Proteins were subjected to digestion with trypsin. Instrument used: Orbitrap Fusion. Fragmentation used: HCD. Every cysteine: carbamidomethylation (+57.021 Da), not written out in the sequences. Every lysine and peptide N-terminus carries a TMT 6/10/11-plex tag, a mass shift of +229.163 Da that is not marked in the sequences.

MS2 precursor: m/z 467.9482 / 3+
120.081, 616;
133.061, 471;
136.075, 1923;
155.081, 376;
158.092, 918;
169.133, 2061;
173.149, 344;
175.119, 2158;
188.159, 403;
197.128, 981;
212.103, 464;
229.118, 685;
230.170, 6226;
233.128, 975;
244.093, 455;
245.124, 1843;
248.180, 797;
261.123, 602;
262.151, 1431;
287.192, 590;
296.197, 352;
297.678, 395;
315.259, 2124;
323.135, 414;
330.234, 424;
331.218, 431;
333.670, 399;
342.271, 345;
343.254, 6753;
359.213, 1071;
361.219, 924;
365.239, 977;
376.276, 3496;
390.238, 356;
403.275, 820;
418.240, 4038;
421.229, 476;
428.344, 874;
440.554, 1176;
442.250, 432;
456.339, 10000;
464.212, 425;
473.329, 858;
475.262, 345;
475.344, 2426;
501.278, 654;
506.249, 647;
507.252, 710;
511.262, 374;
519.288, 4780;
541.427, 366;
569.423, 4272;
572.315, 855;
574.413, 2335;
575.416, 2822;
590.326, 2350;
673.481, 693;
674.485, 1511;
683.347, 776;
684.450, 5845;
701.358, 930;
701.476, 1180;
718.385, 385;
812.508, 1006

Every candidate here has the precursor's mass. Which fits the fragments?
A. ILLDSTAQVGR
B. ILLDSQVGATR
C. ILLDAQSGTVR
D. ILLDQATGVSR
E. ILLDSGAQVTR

D: ILLDQATGVSR.

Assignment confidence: 99%
Peak annotations: 158.092 is y1-NH3; 175.119 is y1; 229.118 is int LD; 230.170 is intact tag; 244.093 is int DQ; 245.124 is y2-NH3; 262.151 is y2; 315.259 is a1; 343.254 is b1; 361.219 is y3; 418.240 is y4; 428.344 is a2; 456.339 is b2; 501.278 is y5-H2O; 519.288 is y5; 541.427 is a3; 569.423 is b3; 572.315 is y6-H2O; 590.326 is y6; 684.450 is b4; 701.358 is y7-NH3; 718.385 is y7; 812.508 is b5